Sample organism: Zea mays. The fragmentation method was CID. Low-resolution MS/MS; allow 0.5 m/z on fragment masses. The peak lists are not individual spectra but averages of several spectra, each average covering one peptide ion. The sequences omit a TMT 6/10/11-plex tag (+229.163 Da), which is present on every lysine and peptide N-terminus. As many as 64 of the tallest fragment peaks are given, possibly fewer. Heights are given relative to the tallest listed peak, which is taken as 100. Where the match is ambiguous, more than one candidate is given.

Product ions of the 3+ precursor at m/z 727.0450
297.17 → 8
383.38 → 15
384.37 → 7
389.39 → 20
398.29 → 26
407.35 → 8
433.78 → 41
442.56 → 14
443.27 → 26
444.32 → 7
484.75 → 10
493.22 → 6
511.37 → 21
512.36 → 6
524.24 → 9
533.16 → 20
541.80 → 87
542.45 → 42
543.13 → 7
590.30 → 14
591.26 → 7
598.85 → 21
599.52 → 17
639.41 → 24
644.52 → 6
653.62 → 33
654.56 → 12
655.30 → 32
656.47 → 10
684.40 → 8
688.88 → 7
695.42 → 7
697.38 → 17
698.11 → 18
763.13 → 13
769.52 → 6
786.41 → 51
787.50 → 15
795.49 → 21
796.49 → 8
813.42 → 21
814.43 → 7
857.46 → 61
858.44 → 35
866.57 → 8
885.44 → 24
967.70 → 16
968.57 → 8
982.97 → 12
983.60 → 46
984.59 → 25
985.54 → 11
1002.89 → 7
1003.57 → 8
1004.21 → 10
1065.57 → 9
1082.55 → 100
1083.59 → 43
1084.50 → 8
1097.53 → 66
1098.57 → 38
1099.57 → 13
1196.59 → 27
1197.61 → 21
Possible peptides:
* VNPDGTAVNPQAFQQHAR, 99%
Modified residues: only the fixed ones; Chemical formula: C91[13C]4H148N29[15N]O29; Residues the ladder does not order: V1-N2, P3-D4, G5-T6, A7-V8, Q15-H16
Fragment annotation:
* 407.35 = b6++
* 443.27 = b2
* 444.32 = b2 isotope
* 511.37 = y4
* 541.80 = y9++
* 598.85 = y10++
* 639.41 = y5
* 655.30 = b4
* 656.47 = b4 isotope
* 695.42 = b5-NH3
* 697.38 = b12++
* 763.13 = y14++
* 769.52 = y6-NH3
* 786.41 = y6
* 787.50 = y6 isotope
* 795.49 = b6-H2O
* 796.49 = b6-H2O isotope
* 813.42 = b6
* 814.43 = b6 isotope
* 857.46 = y7
* 858.44 = y7 isotope
* 866.57 = b7-H2O
* 967.70 = b16++
* 983.60 = b8
* 984.59 = b8 isotope
* 985.54 = y8
* 1002.89 = b17++
* 1065.57 = y9-NH3
* 1082.55 = y9
* 1083.59 = y9 isotope
* 1097.53 = b9
* 1098.57 = b9 isotope
* 1196.59 = y10
* 1197.61 = y10 isotope